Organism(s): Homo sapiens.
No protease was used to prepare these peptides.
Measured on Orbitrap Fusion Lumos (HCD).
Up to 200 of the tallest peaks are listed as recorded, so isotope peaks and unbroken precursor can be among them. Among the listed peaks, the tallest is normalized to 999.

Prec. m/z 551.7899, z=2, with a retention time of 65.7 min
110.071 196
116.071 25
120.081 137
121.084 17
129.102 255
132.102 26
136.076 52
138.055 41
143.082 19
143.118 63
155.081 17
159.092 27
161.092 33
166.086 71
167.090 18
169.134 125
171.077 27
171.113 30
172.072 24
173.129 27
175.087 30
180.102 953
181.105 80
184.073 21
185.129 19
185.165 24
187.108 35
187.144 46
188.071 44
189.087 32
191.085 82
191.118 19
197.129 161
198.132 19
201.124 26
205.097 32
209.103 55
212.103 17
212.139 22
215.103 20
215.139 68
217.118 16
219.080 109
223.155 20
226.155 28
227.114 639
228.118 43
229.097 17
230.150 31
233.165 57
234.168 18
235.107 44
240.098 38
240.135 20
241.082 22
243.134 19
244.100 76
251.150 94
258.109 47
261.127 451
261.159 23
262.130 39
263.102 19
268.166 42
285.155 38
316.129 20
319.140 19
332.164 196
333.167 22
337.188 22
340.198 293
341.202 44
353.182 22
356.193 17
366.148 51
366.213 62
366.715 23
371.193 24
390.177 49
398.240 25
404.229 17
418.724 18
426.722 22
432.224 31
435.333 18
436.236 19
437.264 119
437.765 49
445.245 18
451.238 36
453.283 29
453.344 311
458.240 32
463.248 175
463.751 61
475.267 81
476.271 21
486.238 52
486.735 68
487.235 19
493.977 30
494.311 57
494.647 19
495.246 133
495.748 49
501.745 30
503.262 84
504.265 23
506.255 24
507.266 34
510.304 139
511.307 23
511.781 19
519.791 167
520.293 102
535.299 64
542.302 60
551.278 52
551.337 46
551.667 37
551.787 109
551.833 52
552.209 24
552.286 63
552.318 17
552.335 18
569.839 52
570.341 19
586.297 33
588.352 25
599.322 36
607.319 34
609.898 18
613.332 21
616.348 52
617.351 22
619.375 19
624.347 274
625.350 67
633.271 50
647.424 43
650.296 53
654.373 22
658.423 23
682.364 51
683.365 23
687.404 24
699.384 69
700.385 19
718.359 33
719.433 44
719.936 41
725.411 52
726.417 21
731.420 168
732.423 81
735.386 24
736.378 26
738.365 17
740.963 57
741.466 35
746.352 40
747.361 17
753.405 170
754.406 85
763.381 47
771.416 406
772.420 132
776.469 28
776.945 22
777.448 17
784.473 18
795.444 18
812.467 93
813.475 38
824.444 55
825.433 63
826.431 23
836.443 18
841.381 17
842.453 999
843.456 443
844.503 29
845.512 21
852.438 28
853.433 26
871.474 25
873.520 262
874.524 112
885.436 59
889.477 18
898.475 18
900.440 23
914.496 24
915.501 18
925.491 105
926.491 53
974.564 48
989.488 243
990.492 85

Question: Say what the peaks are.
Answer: 227.114 [y2+ +HA]; 340.198 [y3+ +I]; 453.283 [y4+ +I]; 510.304 [y5+ +G]; 624.347 [y6+ +N]; 771.416 [y7+ +F]; 842.453 [y8+ +A]; 989.488 [y9+ +M(ox)]; 495.246 [y9++]; 261.127 [b2+ +IM(ox)]; 332.164 [b3+ +A]; 650.296 [b6+ +FNG]; 763.381 [b7+ +I]; 507.266 [b9++ +IH]; 209.103 [y2-H2O+]; 607.319 [y6-NH3+]; 825.433 [y8-NH3+]; 925.491 [y9-CH4SO+]; 463.248 [y9-CH4SO++]; 486.735 [y9-NH3++]; 197.129 [b2-CH4SO+]; 268.166 [b3-CH4SO+]; 586.297 [b6-CH4SO+]; 633.271 [b6-NH3+]; 699.384 [b7-CH4SO+]; 746.352 [b7-NH3+]; 812.467 [b8-CH4SO+]; 735.386 [a7+]; 519.791 [precursor-CH4SO++]; 551.787 [precursor++]; 143.118 [int GI-CO]; 171.113 [int GI]; 172.072 [int NG]; 191.085 [int M(ox)A-CO]; 219.080 [int M(ox)A]; 223.155 [int IH-CO]; 251.150 [int IH]; 285.155 [int NGI]; 319.140 [int FNG]; 366.148 [int M(ox)AF]; 390.177 [int AFNG]; 398.240 [int NGII]; 432.224 [int FNGI]; 110.071 [Imm-H]; 120.081 [Imm-F]; 121.084 [Imm-F M+1]; 198.132 [b2-CH4SO+ M+1]; 228.118 [y2+ M+1]; 262.130 [b2+ M+1]; 333.167 [b3+ M+1]; 341.202 [y3+ M+1]; 463.751 [y9-CH4SO++ M+1]; 487.235 [y9-NH3++ M+1]; 495.748 [y9++ M+1]; 511.307 [y5+ M+1]; 520.293 [precursor-CH4SO++ M+1]; 552.286 [precursor++ M+1]; 625.350 [y6+ M+1]; 700.385 [b7-CH4SO+ M+1]; 747.361 [b7-NH3+ M+1]; 772.420 [y7+ M+1]; 813.475 [b8-CH4SO+ M+1]; 826.431 [y8-NH3+ M+1]; 843.456 [y8+ M+1]; 926.491 [y9-CH4SO+ M+1]; 990.492 [y9+ M+1]

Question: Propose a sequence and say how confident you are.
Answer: IM(ox)AFNGIIHA
Confidence: 99%
Probable second peptide in the scan: QEIPVNVRF/2 at m/z 551.31, with 166.086 [y1+]; 258.109 [b2+]; 371.193 [b3+]; 535.299 [y4+]; 731.420 [y6+]; 844.503 [y7+]